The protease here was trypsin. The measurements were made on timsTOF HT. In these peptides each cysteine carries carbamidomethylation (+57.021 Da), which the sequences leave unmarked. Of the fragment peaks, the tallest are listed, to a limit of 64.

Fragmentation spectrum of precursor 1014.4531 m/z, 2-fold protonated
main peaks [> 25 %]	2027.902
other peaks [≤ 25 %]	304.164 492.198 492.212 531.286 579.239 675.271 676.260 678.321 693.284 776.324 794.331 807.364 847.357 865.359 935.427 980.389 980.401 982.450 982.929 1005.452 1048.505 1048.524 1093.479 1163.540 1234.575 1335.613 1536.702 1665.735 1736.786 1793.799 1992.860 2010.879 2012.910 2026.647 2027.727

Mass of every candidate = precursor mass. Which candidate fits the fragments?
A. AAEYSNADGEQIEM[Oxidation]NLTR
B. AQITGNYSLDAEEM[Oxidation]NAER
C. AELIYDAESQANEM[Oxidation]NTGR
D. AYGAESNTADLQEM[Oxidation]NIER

D (AYGAESNTADLQEM[Oxidation]NIER). b and y ions matched in the spectrum: 0 for A, 1 for B, 0 for C and 20 for D.

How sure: 0.99
Fragment ions: 304.164 -> y2, 531.286 -> y4, 678.321 -> y5, 807.364 -> y6, 935.427 -> y7, 1048.505 -> y8, 1163.540 -> y9, 1234.575 -> y10, 1335.613 -> y11, 1536.702 -> y13, 1665.735 -> y14, 1736.786 -> y15, 1793.799 -> y16, 492.212 -> b5, 579.239 -> b6, 693.284 -> b7, 794.331 -> b8, 865.359 -> b9, 980.401 -> b10, 1093.479 -> b11, 675.271 -> b7-18, 676.260 -> b7-17, 776.324 -> b8-18, 847.357 -> b9-18, 982.450 -> precursor-64^2, 1005.452 -> precursor-18^2, 2027.902 -> precursor